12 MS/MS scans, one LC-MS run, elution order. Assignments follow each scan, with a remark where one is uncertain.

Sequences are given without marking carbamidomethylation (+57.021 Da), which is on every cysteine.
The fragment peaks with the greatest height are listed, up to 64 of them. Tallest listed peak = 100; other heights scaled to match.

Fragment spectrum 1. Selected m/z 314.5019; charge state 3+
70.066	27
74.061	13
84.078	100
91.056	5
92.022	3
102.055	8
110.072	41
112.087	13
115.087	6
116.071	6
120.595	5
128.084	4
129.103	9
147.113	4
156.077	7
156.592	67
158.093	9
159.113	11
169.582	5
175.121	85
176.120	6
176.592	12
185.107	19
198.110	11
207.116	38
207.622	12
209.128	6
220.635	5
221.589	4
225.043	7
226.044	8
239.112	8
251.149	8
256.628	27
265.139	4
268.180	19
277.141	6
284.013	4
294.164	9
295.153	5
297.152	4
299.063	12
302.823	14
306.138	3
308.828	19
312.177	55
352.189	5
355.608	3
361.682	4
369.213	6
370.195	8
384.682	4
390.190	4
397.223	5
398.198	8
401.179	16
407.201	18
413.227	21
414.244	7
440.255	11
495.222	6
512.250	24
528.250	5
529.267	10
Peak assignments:
  175.12 y1 +R
  312.18 y2 +H
  156.59 y2++
  413.23 y3 +T
  207.12 y3++
  528.25 y4 +D
  407.20 y6++ +RE
  414.24 b3 +KRE
  529.27 b4 +D
  265.14 b4++
  158.09 y1-NH3
  294.16 y2-H2O
  295.15 y2-NH3
  198.11 y3-H2O++
  398.20 y6-H2O++
  268.18 b2-NH3
  397.22 b3-NH3
  512.25 b4-NH3
  256.63 b4-NH3++
  308.83 precursor-NH3+++
  239.11 internal TH
  401.18 internal RED
  74.06 T immonium
  102.06 E immonium
  110.07 H immonium
  112.09 R-NH3 immonium
Plausible peptides:
#1 KREDTHR, 99%
Modifications: none; Theoretical neutral mass: 940.4839 Da; Precursor error: -0.0 ppm; Bond coverage: 5 of 6

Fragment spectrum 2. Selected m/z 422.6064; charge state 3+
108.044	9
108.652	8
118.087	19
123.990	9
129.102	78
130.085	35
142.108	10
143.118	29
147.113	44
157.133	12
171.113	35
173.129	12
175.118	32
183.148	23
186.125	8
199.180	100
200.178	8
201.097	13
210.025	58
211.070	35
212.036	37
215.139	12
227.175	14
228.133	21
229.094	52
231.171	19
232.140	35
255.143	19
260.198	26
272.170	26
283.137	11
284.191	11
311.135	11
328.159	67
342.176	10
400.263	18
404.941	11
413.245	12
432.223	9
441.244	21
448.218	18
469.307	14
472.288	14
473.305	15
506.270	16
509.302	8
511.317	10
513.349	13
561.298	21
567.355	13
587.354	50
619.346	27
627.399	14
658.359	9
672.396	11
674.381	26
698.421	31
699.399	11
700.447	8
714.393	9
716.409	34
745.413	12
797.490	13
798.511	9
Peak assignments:
  175.12 y1 +R
  272.17 y2 +P
  400.26 y3 +K
  513.35 y4 +L
  627.40 y5 +N
  698.42 y6 +A
  797.49 y7 +V
  469.31 b4
  255.14 y2-NH3
  511.32 y9-NH3++
  200.18 a2
Plausible peptides:
#1 KVQIVANLKPR, 90%
Modifications: none; Theoretical neutral mass: 1264.7979 Da; Precursor error: -0.4 ppm; Bond coverage: 7 of 10

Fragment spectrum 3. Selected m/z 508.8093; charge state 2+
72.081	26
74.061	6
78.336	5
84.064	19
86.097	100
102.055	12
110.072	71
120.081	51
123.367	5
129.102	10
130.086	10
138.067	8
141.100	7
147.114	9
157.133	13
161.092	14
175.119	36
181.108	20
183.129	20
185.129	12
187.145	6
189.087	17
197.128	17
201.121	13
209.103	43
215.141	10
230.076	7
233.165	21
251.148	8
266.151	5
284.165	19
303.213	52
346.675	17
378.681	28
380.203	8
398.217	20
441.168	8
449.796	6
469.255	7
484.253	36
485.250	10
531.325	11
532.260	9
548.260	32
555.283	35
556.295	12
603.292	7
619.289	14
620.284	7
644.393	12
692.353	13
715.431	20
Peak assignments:
  175.12 y1 +R
  303.21 y2 +K
  531.33 y4 +ID
  189.09 b2 +TS
  284.17 b3-H2O
  74.06 a1
  161.09 a2
  86.10 L/I immonium
Plausible peptides:
#1 TSIAIIDKR, 95%
Modifications: none; Theoretical neutral mass: 1015.6026 Da; Precursor error: +1.4 ppm; Bond coverage: 4 of 8

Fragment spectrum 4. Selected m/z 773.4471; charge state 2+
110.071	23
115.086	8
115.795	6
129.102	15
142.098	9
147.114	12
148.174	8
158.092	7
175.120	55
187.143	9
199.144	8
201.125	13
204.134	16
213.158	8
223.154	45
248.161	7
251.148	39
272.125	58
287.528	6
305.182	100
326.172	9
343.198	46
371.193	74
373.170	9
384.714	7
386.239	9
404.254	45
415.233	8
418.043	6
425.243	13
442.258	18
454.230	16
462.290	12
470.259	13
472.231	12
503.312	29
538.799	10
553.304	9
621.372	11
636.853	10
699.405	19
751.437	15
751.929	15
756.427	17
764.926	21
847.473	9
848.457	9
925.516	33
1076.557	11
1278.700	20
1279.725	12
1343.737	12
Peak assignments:
  175.12 y1 +R
  699.41 y7
  925.52 y9 +PE
  251.15 b2 +HI
  621.37 b5 +TLR
  847.47 b7 +PE
  1076.56 b10 +GTA
  538.80 b10++
  636.85 b12++ +PV
  158.09 y1-NH3
  1278.70 y12-NH3
  415.23 b7-H2O++
  223.15 a2
  764.93 precursor-NH3++
  110.07 H immonium
Plausible peptides:
#1 HITLRPEGTAPVVR, 90%
Modifications: none; Theoretical neutral mass: 1544.8787 Da; Precursor error: +0.6 ppm; Bond coverage: 6 of 13

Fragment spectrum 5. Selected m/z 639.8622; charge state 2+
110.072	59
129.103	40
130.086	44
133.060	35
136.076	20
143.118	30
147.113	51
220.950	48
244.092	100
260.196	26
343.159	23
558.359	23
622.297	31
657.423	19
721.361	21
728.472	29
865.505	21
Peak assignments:
  147.11 y1 +K
  260.20 y2 +I
  558.36 y6
  657.42 y7 +V
  728.47 y8 +A
  244.09 b2 +DQ
  343.16 b3 +V
  622.30 b6 +AHA
  721.36 b7 +V
  129.10 y1-H2O
  130.09 y1-NH3
  110.07 H immonium
Plausible peptides:
#1 DQVAHAVGIGAIK, 99%
Modifications: none; Theoretical neutral mass: 1277.7092 Da; Precursor error: +0.5 ppm; Bond coverage: 7 of 12

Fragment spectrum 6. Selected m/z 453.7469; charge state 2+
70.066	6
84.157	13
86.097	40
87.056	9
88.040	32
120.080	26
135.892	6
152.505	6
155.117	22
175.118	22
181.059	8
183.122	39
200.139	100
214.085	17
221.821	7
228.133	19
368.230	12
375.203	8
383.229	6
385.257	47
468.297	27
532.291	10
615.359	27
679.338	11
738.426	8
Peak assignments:
  175.12 y1 +R
  385.26 y3 +PI
  532.29 y4 +M(ox)
  228.13 b2 +NL
  375.20 b3 +F
  368.23 y3-NH3
  615.36 y5-CH4SO
  87.06 a1
  200.14 a2
  70.07 P immonium
  86.10 L/I immonium
  120.08 F immonium
Plausible peptides:
#1 NLFM(ox)PIR, 99%
Modifications: oxidation on M4; Theoretical neutral mass: 905.4793 Da; Precursor error: -0.1 ppm; Bond coverage: 4 of 6

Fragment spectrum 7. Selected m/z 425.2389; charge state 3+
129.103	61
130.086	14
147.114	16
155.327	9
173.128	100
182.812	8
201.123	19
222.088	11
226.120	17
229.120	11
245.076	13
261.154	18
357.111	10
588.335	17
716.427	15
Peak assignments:
  147.11 y1 +K
  261.15 y2 +N
  588.34 y5 +DIV
  716.43 y6 +K
  201.12 b2 +SL
  129.10 y1-H2O
  130.09 y1-NH3
  173.13 a2
  229.12 internal DI
  245.08 internal ED
Plausible peptides:
#1 SLEDIKDIVNK, 99%
Modifications: none; Theoretical neutral mass: 1272.6925 Da; Precursor error: +1.8 ppm; Bond coverage: 5 of 10

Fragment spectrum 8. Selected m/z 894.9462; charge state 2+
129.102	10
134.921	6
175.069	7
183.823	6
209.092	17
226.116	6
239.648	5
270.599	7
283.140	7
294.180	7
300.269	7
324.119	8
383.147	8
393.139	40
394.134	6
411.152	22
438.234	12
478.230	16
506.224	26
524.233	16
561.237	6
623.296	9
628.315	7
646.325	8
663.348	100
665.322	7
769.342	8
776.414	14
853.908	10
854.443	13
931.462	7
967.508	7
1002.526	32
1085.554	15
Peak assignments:
  294.18 y2 +FK
  438.23 y4 +GS
  663.35 y6 +PQ
  1002.53 y9 +PEI
  226.12 b2 +QP
  129.10 y1-H2O
  646.33 y6-NH3
  1085.55 y10-CH4SO
  209.09 b2-NH3
  324.12 b3-NH3
  411.15 b4-NH3
  524.23 b5-NH3
  623.30 b6-NH3
  769.34 b7-H2O
  283.14 internal PQG
Plausible peptides:
#1 QPDSLVM(ox)PEIPQGSFK, 90%
Modifications: oxidation on M7; Theoretical neutral mass: 1787.8764 Da; Precursor error: +0.8 ppm; Bond coverage: 5 of 15

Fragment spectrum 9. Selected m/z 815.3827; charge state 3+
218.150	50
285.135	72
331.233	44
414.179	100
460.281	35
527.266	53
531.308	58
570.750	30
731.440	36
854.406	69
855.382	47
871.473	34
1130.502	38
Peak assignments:
  218.15 y2 +AK
  331.23 y3 +I
  460.28 y4 +E
  531.31 y5 +A
  731.44 y7 +TV
  285.14 b2 +FH
  414.18 b3 +E
  527.27 b4 +L
  854.41 b7 +PTE
  1130.50 b9 +FE
Plausible peptides:
#1 FHELPTEFEYTDGM(ox)TVAEIAK, 99%
Modifications: oxidation on M14; Theoretical neutral mass: 2443.1253 Da; Precursor error: +0.4 ppm; Bond coverage: 10 of 20

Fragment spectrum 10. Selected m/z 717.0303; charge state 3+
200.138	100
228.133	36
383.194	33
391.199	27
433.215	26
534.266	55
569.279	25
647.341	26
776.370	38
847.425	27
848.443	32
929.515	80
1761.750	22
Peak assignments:
  433.22 y4
  534.27 y5 +T
  647.34 y6 +L
  847.43 y8 +AE
  228.13 b3 +VGA
  200.14 a3
Plausible peptides:
#1 VGANATYQTPWLAELTGNSR, 90%
Modifications: none; Theoretical neutral mass: 2148.0600 Da; Precursor error: +4.2 ppm; Bond coverage: 5 of 19

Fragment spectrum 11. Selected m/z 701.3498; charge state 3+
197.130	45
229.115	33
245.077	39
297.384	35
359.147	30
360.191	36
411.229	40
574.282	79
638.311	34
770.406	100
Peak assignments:
  411.23 y3 +YTK
  574.28 y4 +Y
  770.41 y6 +PV
  197.13 b2-H2O
  245.08 internal DE
  360.19 internal PVY
Plausible peptides:
#1 LTQEEIDEIFNPVYYTK, 60%
#2 anything else, 40%

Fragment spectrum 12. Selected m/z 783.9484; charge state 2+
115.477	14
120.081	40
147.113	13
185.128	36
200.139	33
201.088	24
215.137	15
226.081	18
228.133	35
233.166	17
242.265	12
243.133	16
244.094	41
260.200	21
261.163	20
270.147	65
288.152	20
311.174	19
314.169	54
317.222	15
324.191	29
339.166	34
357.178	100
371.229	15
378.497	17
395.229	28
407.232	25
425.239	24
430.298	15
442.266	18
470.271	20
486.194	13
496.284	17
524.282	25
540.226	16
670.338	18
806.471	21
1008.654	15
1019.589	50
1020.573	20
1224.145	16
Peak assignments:
  147.11 y1 +K
  260.20 y2 +L
  317.22 y3 +G
  430.30 y4 +L
  806.47 y8
  1019.59 y11 +GGV
  288.15 b3 +SSL
  395.23 y8-NH3++
  270.15 b3-H2O
  228.13 internal LGG
  120.08 F immonium
Plausible peptides:
#1 SSLFLGGVAFGTLGLK, 90%
Modifications: none; Theoretical neutral mass: 1565.8817 Da; Precursor error: +0.3 ppm; Bond coverage: 7 of 15

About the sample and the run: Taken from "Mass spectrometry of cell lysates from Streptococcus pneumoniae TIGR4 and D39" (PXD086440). Species listed for the study: Streptococcus pneumoniae TIGR4 and Streptococcus pneumoniae D39. Experimental condition: strain: TIGR4; genotype: wild type; material: cell lysate; extract: size-exclusion fractions 4-5, >10 kDa, SDS-PAGE band. The protein sample was treated with trypsin for digestion. Tandem mass spectra were obtained on Q Exactive HF.